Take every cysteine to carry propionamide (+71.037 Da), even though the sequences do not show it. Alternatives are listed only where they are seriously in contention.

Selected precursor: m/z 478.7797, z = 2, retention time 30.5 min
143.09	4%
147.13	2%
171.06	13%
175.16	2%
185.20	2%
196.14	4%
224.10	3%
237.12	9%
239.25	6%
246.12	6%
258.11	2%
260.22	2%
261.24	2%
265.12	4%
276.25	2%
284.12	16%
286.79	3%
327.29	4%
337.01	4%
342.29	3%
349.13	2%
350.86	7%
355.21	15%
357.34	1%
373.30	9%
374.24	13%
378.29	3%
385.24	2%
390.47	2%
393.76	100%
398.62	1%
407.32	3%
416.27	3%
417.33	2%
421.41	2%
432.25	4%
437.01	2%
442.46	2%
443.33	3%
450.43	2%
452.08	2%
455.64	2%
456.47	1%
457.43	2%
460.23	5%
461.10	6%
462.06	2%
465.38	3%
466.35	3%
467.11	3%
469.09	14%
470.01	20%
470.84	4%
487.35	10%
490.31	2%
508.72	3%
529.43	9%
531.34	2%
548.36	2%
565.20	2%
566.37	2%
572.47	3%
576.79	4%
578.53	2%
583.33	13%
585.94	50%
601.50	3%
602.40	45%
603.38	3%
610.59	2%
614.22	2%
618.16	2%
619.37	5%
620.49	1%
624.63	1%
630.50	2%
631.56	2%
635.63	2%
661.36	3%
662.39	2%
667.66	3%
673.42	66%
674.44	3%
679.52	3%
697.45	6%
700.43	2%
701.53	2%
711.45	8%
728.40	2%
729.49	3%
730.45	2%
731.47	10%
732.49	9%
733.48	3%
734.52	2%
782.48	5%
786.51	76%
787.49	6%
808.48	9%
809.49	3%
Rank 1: AVIADLQAR
Confidence: confident
Mods: none | Bonds covered: 7 of 8 | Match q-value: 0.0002 | Measured neutral mass: 955.545 Da
Matched peaks:
mz,ion
246.12,y2
374.24,y3
487.35,y4
602.40,y5
673.42,y6
786.51,y7
393.76,y7++
171.06,b2
284.12,b3
355.21,b4
583.33,b6
711.45,b7
782.48,b8
143.09,a2
327.29,a4
470.01,prec-H2O++
603.38,y5 isotope
674.44,y6 isotope
787.49,y7 isotope

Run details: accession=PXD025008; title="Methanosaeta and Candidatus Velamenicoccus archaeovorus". Recorded for this sample: run type: fraction series; organism: Methanosaeta and Candidatus Velamenicoccus archaeovorus (enrichment culture); material: cells; medium: methanogenic medium with limonene as carbon source; extract: 10 000 S pellet (10kS cells); fraction: gel slice 02. The digestion used trypsin. Acquisition: CID on LTQ Orbitrap Velos. Fragment m/z values are accurate only to about 0.5.